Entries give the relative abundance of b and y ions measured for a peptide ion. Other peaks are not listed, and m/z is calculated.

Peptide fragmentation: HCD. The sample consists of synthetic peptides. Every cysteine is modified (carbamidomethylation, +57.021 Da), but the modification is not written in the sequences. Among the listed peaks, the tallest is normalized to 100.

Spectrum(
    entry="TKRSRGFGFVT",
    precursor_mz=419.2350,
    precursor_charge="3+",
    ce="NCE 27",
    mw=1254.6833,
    mzs=np.array([120.066, 193.629, 219.134, 315.196, 343.706, 386.251, 417.241, 445.751, 473.283, 519.286, 568.820, 577.825, 890.495, 1037.564]),
    intensities=np.array([43, 1, 2, 1, 1, 1, 1, 8, 1, 100, 57, 3, 1, 1]),
    annotation=["y1", "b3++", "y2", "b5++", "b6++", "b3", "b7++", "b8++", "b4", "b9++", "b10++", "y10++", "b8", "b9"]
)

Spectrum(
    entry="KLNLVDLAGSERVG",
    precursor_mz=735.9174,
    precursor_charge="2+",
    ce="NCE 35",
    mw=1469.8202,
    mzs=np.array([175.108, 242.186, 331.209, 338.175, 356.229, 460.251, 469.313, 547.283, 568.382, 604.305, 615.328, 648.867, 675.342, 683.409, 698.401, 788.426, 796.493, 867.530, 903.453, 1002.521, 1011.583, 1115.605, 1229.648, 1342.733]),
    intensities=np.array([2, 15, 22, 1, 22, 4, 15, 8, 11, 39, 1, 5, 47, 9, 1, 98, 2, 2, 100, 75, 1, 31, 58, 17]),
    annotation=["y2", "b2", "y3", "y7++", "b3", "y4", "b4", "y5", "b5", "y6", "y12++", "b12++", "y7", "b6", "b13++", "y8", "b7", "b8", "y9", "y10", "b10", "y11", "y12", "y13"]
)

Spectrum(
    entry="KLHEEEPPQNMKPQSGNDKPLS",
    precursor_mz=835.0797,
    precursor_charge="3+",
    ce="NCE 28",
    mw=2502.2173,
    mzs=np.array([242.186, 316.187, 379.245, 432.217, 444.282, 508.288, 521.762, 544.772, 601.794, 637.330, 651.330, 667.314, 730.373, 731.361, 766.373, 817.405, 820.907, 863.426, 869.433, 998.476, 1030.479, 1042.516, 1062.997, 1088.537, 1094.526, 1202.580]),
    intensities=np.array([8, 100, 22, 7, 13, 10, 25, 19, 40, 15, 12, 29, 24, 23, 74, 36, 9, 9, 65, 9, 34, 89, 8, 10, 72, 11]),
    annotation=["b2", "y3", "b3", "b7++", "y4", "b4", "y10++", "b9++", "b10++", "b5", "y12++", "b11++", "y7", "b12++", "b6", "y8", "y15++", "b7", "y16++", "y18++", "b18++", "y10", "y19++", "b9", "b19++", "b10"]
)

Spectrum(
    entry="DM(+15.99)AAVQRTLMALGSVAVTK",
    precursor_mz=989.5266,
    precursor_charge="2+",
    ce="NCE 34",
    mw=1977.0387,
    mzs=np.array([147.113, 248.160, 263.070, 334.107, 347.229, 405.144, 418.266, 501.755, 504.212, 517.334, 567.276, 602.794, 604.366, 659.336, 661.388, 687.847, 731.363, 845.509, 1002.504, 1133.544, 1204.581, 1317.665]),
    intensities=np.array([45, 100, 14, 16, 28, 17, 35, 11, 6, 9, 17, 56, 7, 16, 12, 9, 8, 7, 9, 13, 15, 6]),
    annotation=["y1", "y2", "b2", "b3", "y3", "b4", "y4", "b9++", "b5", "y5", "b10++", "b11++", "y6", "b12++", "y7", "b13++", "b14++", "y9", "b9", "b10", "b11", "b12"]
)

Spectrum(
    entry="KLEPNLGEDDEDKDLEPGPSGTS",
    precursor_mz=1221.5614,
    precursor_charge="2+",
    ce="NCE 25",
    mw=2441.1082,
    mzs=np.array([371.229, 448.204, 505.225, 602.278, 695.409, 731.321, 844.405, 881.473, 996.500, 997.963, 1036.451, 1087.527, 1090.005, 1100.972, 1111.527, 1118.516, 1157.514, 1169.040, 1355.596]),
    intensities=np.array([14, 6, 3, 100, 4, 7, 3, 3, 5, 2, 9, 6, 7, 4, 4, 4, 2, 12, 3]),
    annotation=["b3", "y5", "y6", "y7", "b6", "y8", "y9", "b8", "b9", "b18++", "y20++", "y11", "b20++", "y21++", "b10", "b21++", "y22++", "b22++", "b12"]
)

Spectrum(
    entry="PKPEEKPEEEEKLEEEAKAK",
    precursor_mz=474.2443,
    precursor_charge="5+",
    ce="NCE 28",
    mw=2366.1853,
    mzs=np.array([147.113, 209.145, 218.150, 226.155, 306.503, 338.187, 346.245, 349.201, 355.198, 392.215, 402.709, 417.282, 435.230, 452.250, 459.251, 484.240, 521.258, 532.767, 546.325, 553.609, 581.293, 597.288, 607.963, 650.977, 661.809, 675.367, 682.336, 714.686, 716.862, 717.355, 781.383, 804.410, 829.910]),
    intensities=np.array([20, 82, 17, 100, 4, 5, 11, 5, 20, 26, 8, 22, 4, 17, 24, 18, 7, 12, 13, 86, 12, 15, 10, 14, 14, 20, 15, 23, 11, 11, 9, 14, 8]),
    annotation=["y1", "y4++", "y2", "b2", "y8+++", "y6++", "y3", "y9+++", "b6++", "y10+++", "y7++", "y4", "y11+++", "b4", "y8++", "b12+++", "y13+++", "b9++", "y5", "y14+++", "b5", "b10++", "b15+++", "b16+++", "b11++", "y6", "y17+++", "y18+++", "y12++", "b18+++", "y13++", "y7", "y14++"]
)

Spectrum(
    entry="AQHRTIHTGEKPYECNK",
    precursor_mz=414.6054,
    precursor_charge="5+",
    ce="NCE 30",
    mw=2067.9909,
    mzs=np.array([147.113, 261.156, 405.676, 421.186, 422.730, 550.229, 562.756, 566.286, 613.280, 707.395, 713.292, 810.345]),
    intensities=np.array([41, 15, 46, 29, 19, 56, 34, 31, 38, 28, 34, 100]),
    annotation=["y1", "y2", "y6++", "y3", "b7++", "y4", "y9++", "b10++", "y10++", "b6", "y5", "y6"]
)